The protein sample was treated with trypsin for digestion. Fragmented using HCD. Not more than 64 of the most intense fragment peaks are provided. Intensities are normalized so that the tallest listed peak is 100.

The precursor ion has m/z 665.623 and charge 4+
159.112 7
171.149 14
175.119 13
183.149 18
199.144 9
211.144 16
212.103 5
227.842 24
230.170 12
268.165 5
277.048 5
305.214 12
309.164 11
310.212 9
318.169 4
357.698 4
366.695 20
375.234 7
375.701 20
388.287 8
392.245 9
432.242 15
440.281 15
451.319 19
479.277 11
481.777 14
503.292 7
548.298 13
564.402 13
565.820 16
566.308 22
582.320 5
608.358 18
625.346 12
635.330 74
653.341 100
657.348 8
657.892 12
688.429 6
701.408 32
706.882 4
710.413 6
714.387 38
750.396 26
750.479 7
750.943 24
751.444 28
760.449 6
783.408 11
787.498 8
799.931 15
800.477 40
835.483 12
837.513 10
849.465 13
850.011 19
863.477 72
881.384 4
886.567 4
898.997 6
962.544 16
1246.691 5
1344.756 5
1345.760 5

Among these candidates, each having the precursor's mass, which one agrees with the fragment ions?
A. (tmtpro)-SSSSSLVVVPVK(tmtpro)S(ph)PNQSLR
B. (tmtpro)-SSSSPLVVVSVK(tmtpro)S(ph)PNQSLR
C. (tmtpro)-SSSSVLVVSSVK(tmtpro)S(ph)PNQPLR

(tmtpro)-SSSSPLVVVSVK(tmtpro)S(ph)PNQSLR, listed as B.

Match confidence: firm
Fragment ions: int VV-CO (171.149); y1 (175.119); int PL-CO (183.149); int VV (199.144); int PL (211.144); int PN (212.103); tag ion (305.214); int PLV (310.212); y6++ (357.698); y3 (375.234); b1 (392.245); b2 (479.277); y4 (503.292); b3-H2O (548.298); b3 (566.308); y8-H3PO4++ (608.358); a4 (625.346); b4-H2O (635.330); b4 (653.341); y8++ (657.348); y9-H3PO4++ (657.892); y10-H3PO4++ (701.408); y9++ (706.882); y6 (714.387); b5 (750.396); y11-H3PO4++ (750.943); y11-H3PO4++ 13C (751.444); y7-H3PO4 (783.408); y11++ (799.931); y12-H3PO4++ (800.477); a6 (835.483); y12++ (849.465); y13-H3PO4++ (850.011); b6 (863.477); y7 (881.384); y13++ (898.997); b7 (962.544)